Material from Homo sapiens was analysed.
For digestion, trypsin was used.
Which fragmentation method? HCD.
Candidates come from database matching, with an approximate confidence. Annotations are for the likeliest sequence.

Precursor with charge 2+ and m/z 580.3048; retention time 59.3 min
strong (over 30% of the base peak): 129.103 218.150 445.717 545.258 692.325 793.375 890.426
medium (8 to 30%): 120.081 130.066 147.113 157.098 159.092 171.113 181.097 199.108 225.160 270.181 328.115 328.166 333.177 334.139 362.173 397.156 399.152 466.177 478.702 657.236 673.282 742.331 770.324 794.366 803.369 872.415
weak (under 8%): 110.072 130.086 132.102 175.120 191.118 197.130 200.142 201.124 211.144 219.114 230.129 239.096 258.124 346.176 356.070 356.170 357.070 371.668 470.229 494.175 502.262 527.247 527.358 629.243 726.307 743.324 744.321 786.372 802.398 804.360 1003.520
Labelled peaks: y1 +K at 147.113 | y2 +A at 218.150 | y3 +D at 333.177 | y5 +PD at 545.258 | y6 +F at 692.325 | y7 +T at 793.375 | y8 +P at 890.426 | y8^2 at 445.717 | y9 +L at 1003.520 | y9^2 at 502.262 | b2 +GV at 157.098 | b3 +L at 270.181 | y1-17 at 130.086 | y2-18 at 200.142 | y2-17 at 201.124 | y5-18 at 527.247 | y8-18 at 872.415 | a2 at 129.103 | internal PT-28 at 171.113 | internal PT-18 at 181.097 | internal PT at 199.108 | internal LP at 211.144 | internal PDD at 328.115 | internal PTF-18 at 328.166 | internal PTF at 346.176 | internal PDDA at 399.152 | internal PTFPDD at 673.282 | F immonium at 120.081
Candidate sequences:
  GVLPTFPDDAK - 99%
Modified residues: none; Elemental formula: C53H82N12O17; Monoisotopic mass: 1158.5921 Da; Precursor mass error: +2.5 ppm; From protein: Neurogenin-3 (NEUROG3, Q9Y4Z2); Residues: 108-118; Protein's organism: Homo sapiens; Order not fixed by the main ion series: G1-V2, P7-D8